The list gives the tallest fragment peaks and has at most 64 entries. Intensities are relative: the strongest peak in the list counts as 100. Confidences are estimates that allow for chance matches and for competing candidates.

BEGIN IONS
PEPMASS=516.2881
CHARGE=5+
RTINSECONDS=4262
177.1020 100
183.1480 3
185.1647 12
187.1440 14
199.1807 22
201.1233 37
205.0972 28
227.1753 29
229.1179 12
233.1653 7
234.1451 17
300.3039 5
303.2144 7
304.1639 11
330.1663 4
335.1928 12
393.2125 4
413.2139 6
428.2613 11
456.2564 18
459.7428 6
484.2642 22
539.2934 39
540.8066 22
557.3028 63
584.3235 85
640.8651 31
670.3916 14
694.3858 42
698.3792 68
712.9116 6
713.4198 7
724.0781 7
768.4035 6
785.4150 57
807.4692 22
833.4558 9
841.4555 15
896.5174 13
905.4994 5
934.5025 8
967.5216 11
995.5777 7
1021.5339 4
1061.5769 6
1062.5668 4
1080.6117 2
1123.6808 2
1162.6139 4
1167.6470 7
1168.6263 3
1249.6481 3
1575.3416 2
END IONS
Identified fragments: a2 = 177.10, b2 = 205.10, y3 = 413.21, y12^2 = 712.91, y12^2 13C = 713.42, b7 = 768.40, b16^2 = 841.46, b8 = 896.52, y16^2 = 905.50, y8 = 995.58, y9 = 1123.68
Call: GFGFVLFKDAASVDKVLELKEHK 0.90
Modifications: none
Formula: C121H189N29O33
Mass error: +1.5 ppm
Share of listed intensity explained: 20%
Backbone bonds with an ion: 8 of 22
Protein: Heterogeneous nuclear ribonucleoprotein D-like (Hnrnpdl, Q9Z130)
Position in protein: 71-93
Species: Mus musculus
Precursor neutral mass: 2576.404 Da
Order not shown by the fragments: G1-F2, G3-F7, D9-A11, S12-D14, L17-K20, E21-K23

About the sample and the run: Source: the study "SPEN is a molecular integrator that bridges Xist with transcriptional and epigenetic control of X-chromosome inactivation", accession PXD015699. The material is from Mus musculus. Sample conditions: material: nuclear extract; extract: GFP-trap immunoprecipitate. Digestion protease: trypsin. The mass spectrometer used was Q Exactive HF-X, with HCD as the fragmentation method.